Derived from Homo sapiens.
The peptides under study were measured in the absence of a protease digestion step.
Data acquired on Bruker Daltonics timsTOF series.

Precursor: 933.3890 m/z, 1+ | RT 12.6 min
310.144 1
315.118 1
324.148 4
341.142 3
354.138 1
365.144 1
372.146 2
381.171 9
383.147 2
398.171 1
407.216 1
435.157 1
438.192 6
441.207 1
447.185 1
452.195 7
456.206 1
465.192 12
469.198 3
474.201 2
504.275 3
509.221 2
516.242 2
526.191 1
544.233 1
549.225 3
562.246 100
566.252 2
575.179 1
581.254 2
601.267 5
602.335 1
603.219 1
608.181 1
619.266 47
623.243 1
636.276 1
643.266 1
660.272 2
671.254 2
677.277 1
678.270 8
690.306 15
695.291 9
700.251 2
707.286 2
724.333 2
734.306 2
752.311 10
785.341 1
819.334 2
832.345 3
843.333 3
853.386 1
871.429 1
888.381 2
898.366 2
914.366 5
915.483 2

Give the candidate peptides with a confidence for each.
1. NEAGPPEGY - high, 99%

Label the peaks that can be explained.
324.148 PPE internal | 354.138 b4-18 | 372.146 b4 | 381.171 GPPE internal | 441.207 a5 | 447.185 y4-18 | 465.192 y4 | 469.198 b5 | 544.233 y5-18 | 549.225 b6-17 | 562.246 y5 | 566.252 b6 | 619.266 y6 | 677.277 b7-18 | 678.270 b7-17 | 690.306 y7 | 695.291 b7 | 734.306 b8-18 | 752.311 b8 | 819.334 y8

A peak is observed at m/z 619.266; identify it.
The ion y6 gives the peak at m/z 619.266; it corresponds to the last 6 residues (GPPEGY), charge 1+.

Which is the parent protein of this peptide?
Acidic leucine-rich nuclear phosphoprotein 32 family member E (ANP32E, Q9BTT0), residues 176 to 184.